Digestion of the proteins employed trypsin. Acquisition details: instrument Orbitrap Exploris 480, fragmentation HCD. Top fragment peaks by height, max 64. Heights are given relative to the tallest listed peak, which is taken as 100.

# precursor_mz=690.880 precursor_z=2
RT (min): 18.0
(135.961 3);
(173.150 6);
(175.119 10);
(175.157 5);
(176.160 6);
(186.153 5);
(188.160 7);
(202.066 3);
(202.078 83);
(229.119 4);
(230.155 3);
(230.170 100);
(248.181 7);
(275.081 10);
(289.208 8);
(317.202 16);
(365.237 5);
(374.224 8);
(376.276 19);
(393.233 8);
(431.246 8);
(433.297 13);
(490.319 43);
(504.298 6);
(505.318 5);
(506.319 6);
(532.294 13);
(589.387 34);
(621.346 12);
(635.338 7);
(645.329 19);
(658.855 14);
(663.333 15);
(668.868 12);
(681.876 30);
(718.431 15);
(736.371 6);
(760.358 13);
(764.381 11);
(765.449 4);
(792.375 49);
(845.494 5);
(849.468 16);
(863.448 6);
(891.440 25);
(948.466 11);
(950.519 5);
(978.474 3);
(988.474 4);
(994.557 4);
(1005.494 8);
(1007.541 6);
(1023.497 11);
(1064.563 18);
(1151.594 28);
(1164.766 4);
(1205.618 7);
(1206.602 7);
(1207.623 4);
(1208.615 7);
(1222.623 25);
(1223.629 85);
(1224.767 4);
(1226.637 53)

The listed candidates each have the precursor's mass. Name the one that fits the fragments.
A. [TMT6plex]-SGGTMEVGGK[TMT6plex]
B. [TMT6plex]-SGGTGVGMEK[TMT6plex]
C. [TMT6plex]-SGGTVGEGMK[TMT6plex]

A, that is, [TMT6plex]-SGGTMEVGGK[TMT6plex]. Ion types: b and y; matched: 18 for A, 11 for B and 10 for C.

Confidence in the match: 99%
Assignments: whole tag = 230.17, a(1) = 289.21, b(1) = 317.20, b(2) = 374.22, y(1) = 376.28, b(3) = 431.25, y(2) = 433.30, y(3) = 490.32, a(4) = 504.30, b(4) = 532.29, y(4) = 589.39, a(5) = 635.34, b(5)-H2O = 645.33, b(5) = 663.33, precursor-H2O^2+ = 681.88, y(5) = 718.43, a(6) = 764.38, b(6) = 792.38, y(6) = 849.47, a(7) = 863.45, b(7) = 891.44, b(8) = 948.47, y(7) = 950.52, b(9) = 1005.49, y(8) = 1007.54, y(9) = 1064.56